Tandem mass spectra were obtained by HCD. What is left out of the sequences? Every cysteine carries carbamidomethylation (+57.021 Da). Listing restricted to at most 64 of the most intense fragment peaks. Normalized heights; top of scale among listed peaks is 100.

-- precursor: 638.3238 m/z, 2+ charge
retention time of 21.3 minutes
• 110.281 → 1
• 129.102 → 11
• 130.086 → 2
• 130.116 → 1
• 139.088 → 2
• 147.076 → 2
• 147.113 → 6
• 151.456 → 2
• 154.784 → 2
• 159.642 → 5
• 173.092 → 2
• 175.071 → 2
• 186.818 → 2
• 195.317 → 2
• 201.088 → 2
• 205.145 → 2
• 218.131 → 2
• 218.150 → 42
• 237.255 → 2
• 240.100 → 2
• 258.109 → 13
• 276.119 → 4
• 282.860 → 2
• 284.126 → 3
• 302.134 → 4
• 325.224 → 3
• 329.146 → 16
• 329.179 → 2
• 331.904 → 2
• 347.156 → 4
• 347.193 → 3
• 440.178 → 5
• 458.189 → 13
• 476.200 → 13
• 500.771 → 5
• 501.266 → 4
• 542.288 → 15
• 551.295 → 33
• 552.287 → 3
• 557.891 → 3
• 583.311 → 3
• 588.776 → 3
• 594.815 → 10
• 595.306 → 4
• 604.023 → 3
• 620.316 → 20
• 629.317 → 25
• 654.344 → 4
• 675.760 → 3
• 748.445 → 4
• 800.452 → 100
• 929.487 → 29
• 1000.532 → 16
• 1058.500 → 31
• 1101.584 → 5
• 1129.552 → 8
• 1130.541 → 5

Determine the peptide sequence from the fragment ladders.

The uncharged mass of the precursor at m/z 638.3238 (2+) is 1274.633 Da.

y ions, from the C-terminus, starting at water plus a proton (19.018):
y1 147.113: +128.095 = K
y2 218.150: +71.037 = A
y3 347.193: +129.043 = E
y(n) 800.452: +453.259 = a gap, left open
y(n) 929.487: +129.035 = E
y(n) 1000.532: +71.045 = A
y(n) 1101.584: +101.052 = T
From the final y ion to the whole peptide (MH+): 174.06 = a gap consistent with S + S

Starting from a proton (1.007), the b series reads from the N-terminus:
b2 175.071: +174.064 = a gap consistent with S + S
b3 276.119: +101.048 = T
b4 347.156: +71.037 = A
b5 476.200: +129.044 = E
b(n) 1058.500: +582.300 = a gap, left open
b(n) 1129.552: +71.052 = A
The gap from the last b ion to the whole peptide (MH+, less water) is 128.08, which corresponds to K

That gives [gap 174.064]TAE[gap 453.259]EAK; these steps do not settle the rest.

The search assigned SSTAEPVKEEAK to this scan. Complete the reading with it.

SS accounts for the 174.064 gap (calc. 174.064).
PVKE accounts for the 453.259 gap (calc. 453.259).
The whole peptide comes to 1274.635 Da, against 1274.633 measured.

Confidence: very strong, 99%
Ions assigned: y1-H2O+ (129.102), y1-NH3+ (130.086), a2+ (147.076), y1+ (147.113), int. TA (173.092), b2+ (175.071), int. AE (201.088), y2+ (218.150), b3-H2O+ (258.109), b3+ (276.119), int. TAE-H2O (284.126), int. TAE (302.134), int. PVK (325.224), b4-H2O+ (329.146), y3-H2O+ (329.179), b4+ (347.156), y3+ (347.193), b5-H2O+ (458.189), b5+ (476.200), y9++ (500.771), y10-H2O++ (542.288), y10++ (551.295), int. PVKEE (583.311), y11++ (594.815), precursor-H2O++ (629.317), int. PVKEEA (654.344), y7+ (800.452), y8+ (929.487), y9+ (1000.532), b10+ (1058.500), y10+ (1101.584), b11+ (1129.552)